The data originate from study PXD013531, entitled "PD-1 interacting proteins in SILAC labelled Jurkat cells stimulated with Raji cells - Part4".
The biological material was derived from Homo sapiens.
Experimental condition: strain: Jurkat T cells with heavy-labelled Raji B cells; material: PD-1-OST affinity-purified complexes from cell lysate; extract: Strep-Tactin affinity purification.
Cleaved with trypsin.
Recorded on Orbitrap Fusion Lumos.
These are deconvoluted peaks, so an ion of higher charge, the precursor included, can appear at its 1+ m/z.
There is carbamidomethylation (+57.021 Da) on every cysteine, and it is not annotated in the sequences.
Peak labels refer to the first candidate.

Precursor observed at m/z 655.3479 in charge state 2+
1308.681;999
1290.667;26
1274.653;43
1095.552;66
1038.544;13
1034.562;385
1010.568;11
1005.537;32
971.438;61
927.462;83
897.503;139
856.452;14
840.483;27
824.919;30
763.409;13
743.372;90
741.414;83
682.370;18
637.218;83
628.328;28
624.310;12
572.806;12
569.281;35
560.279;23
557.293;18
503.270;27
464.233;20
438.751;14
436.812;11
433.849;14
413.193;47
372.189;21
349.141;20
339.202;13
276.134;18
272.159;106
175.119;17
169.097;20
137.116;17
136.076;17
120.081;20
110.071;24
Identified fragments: 110.07 imm H; 120.08 imm F; 272.16 y2; 276.13 b2; 413.19 b3; 557.29 y5; 569.28 b5; 572.81 y11-H2O^2+; 628.33 y6; 682.37 b6; 741.41 y7; 840.48 y8; 897.50 y9; 1034.56 y10; 1038.54 b10
Peptide matches:
#1 FQHGVIAAVDSR[Label:13C(6)15N(4)] (secure)
Mods: a heavy SILAC label on R12; Chemical formula: C51[13C]6H90N14[15N]4O17; Calculated mass: 1308.6814 Da; Error: -0.1 ppm; Backbone bonds with an ion: 7 of 11; Protein: Proteasome subunit beta type-8 (PSMB8, P28062); Taxon: Homo sapiens; Residues whose order the peaks leave open: F1-Q2, A8-D10, S11-R12